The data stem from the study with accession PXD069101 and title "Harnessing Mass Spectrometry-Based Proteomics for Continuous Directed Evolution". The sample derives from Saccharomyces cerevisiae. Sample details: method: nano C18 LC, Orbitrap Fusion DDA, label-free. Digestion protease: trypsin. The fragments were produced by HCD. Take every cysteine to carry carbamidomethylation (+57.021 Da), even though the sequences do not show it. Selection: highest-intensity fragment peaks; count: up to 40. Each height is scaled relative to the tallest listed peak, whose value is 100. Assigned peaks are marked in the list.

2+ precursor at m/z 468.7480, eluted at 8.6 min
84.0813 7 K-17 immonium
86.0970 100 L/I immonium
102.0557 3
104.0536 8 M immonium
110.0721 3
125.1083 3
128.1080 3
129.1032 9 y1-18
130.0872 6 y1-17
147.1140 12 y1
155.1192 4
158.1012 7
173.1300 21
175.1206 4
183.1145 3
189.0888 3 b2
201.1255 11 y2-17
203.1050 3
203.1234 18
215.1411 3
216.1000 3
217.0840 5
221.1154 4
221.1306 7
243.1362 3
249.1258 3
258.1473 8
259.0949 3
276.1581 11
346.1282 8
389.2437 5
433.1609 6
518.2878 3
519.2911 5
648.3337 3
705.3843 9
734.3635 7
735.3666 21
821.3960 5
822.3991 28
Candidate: STLATMNAK 40% or RSSSELEK as its M+1 isotope 15%
More than one sequence is compatible with the scan.
Measured neutral mass: 935.481 Da